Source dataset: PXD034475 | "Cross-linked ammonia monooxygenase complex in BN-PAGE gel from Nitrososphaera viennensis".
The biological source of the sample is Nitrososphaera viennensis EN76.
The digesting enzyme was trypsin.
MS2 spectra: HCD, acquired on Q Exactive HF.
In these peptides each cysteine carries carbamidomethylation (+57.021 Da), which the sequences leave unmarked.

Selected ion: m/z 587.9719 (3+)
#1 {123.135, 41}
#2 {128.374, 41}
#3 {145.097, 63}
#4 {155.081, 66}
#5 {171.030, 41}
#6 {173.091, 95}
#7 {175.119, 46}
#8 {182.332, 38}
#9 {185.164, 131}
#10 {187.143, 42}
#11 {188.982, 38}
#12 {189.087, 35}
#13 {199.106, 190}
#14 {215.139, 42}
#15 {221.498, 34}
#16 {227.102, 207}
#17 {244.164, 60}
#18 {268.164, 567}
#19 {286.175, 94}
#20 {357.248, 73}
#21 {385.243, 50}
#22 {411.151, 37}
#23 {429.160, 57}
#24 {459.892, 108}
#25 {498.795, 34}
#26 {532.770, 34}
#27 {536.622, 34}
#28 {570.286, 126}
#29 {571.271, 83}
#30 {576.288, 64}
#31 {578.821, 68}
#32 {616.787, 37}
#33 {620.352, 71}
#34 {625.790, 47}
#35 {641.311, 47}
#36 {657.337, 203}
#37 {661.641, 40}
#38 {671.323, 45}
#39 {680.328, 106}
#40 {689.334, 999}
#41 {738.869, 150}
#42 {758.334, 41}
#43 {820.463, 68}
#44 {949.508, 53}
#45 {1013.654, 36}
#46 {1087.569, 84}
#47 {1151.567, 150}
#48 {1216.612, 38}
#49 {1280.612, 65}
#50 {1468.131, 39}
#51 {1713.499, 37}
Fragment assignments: y(5) = 620.352, y(7) +SL = 820.463, y(8) +E = 949.508, y(9)^2 +D = 532.770, y(10) +S = 1151.567, y(10)^2 = 576.288, y(11) +E = 1280.612, y(12)^2 +P = 689.334, y(13)^2 +V = 738.869, b(2) +AT = 173.091, b(3) +L = 286.175, b(4) +V = 385.243, y(10)-CH4SO = 1087.569, y(11)-CH4SO = 1216.612, y(12)-CH4SO^2 = 657.337, y(12)-H2O^2 = 680.328, b(2)-H2O = 155.081, b(3)-H2O = 268.164, a(2) = 145.097, a(4) = 357.248, internal TL-CO = 187.143, internal PE-CO = 199.106, internal TL = 215.139, internal PE = 227.102, internal PESD = 429.160
Sequence: ATLVPESDESLGM(ox)LRK
Certainty: secure
Modified residues: oxidation on M13
Molecular formula: C74H128N20O27S
Mass error: -2.3 ppm
Explained intensity: 73%
Bond coverage: 9 of 15
Protein: Large ribosomal subunit protein uL30 (rpl30p, A0A060HK13)
Organism: Nitrososphaera viennensis
Observed mass: 1760.894 Da